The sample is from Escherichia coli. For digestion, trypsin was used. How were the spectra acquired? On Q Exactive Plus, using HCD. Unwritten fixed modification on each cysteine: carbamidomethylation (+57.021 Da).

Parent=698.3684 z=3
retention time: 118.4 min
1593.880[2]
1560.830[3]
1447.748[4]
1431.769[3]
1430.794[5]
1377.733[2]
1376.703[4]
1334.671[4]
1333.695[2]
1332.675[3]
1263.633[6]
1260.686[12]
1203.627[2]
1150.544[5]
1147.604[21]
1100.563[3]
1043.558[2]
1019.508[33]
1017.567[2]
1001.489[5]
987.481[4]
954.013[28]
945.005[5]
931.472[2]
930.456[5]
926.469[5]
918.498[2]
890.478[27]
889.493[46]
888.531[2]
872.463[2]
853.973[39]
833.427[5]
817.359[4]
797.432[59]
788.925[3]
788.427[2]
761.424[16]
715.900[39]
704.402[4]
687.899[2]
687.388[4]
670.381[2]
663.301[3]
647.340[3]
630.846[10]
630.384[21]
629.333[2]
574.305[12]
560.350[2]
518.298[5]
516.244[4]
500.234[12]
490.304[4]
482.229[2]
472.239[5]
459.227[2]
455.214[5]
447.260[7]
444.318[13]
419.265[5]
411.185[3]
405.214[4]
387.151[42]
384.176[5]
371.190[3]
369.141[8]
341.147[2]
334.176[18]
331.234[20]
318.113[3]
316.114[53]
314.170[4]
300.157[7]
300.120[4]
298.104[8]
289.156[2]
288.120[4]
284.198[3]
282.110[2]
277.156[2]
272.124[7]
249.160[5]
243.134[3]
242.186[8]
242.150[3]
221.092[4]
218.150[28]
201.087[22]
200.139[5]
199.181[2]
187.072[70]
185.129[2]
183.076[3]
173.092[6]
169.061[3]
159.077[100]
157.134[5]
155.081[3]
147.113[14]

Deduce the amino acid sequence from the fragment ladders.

The precursor at m/z 698.3684, charge 3+, has a neutral mass of 2092.083 Da.

y ions: C-terminus first, starting mass water plus a proton (19.018):
y1 147.113: +128.095 = K
y2 218.150: +71.037 = A
y3 331.234: +113.084 = L/I
y4 444.318: +113.084 = L/I
y(n) 630.384: +186.066 = a gap (could be W, or A + D, or E + G, in either order)
y(n) 761.424: +131.040 = M
y(n) 1019.508: +258.084 = perhaps E + E
y(n) 1147.604: +128.096 = K
y(n) 1260.686: +113.082 = L/I
y(n) 1430.794: +170.108 = a gap (could be A + V, or G + L/I, in either order)
From the end of the y ladder to the whole peptide (MH+): 662.30 = an unread stretch

The b series goes from the N-terminus, and its starting value is a proton (1.007):
b(n) 187.072: +186.065 = a gap (could be W, or A + D, or E + G, in either order)
b(n) 316.114: +129.042 = E
b(n) 387.151: +71.037 = A
b(n) 500.234: +113.083 = L/I
b(n) 663.301: +163.067 = Y
b(n) 1203.627: +540.326 = an unread stretch
b(n) 1332.675: +129.048 = E

From b 1203.627, y 1019.508 and the neutral mass: 129.04 = E

Combined: <186.065>EALY<170.108>LKEEM<186.066>LLAK. These steps give only the mass of each gap. L = Leu or Ile.

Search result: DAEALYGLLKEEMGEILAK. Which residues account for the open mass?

Gap 186.065 -> DA (186.064)
Gap 170.108 -> GL (170.106)
Gap 186.066 -> GE (186.064)
The peptide's calculated mass is 2092.076 Da.

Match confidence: 0.99
What each peak is: 147.113 = y1; 157.134 = AL-CO internal; 159.077 = a2; 169.061 = b2-H2O; 173.092 = AE-CO internal; 183.076 = AE-H2O internal; 185.129 = AL internal; 187.072 = b2; 200.139 = y2-H2O; 201.087 = AE internal; 218.150 = y2; 221.092 = YG internal; 242.186 = LK internal; 243.134 = EI internal; 249.160 = LY-CO internal; 272.124 = AEA internal; 277.156 = LY internal; 284.198 = GLL internal; 288.120 = a3; 298.104 = b3-H2O; 300.157 = GEI internal; 314.170 = EAL internal; 316.114 = b3; 318.113 = EMG internal; 331.234 = y3; 334.176 = LYG internal; 369.141 = b4-H2O; 387.151 = b4; 405.214 = ALYG internal; 444.318 = y4; 447.260 = LYGL internal; 472.239 = a5; 482.229 = b5-H2O; 500.234 = b5; 574.305 = y10++; 630.384 = y6; 630.846 = y11++; 663.301 = b6; 687.388 = y12++; 715.900 = y13++; 761.424 = y7; 788.427 = y14-H2O++; 788.925 = y14-NH3++; 797.432 = y14++; 853.973 = y15++; 872.463 = y8-H2O; 889.493 = y16++; 945.005 = y17-H2O++; 954.013 = y17++; 1001.489 = y9-H2O; 1019.508 = y9; 1147.604 = y10; 1203.627 = b11; 1260.686 = y11; 1332.675 = b12; 1430.794 = y13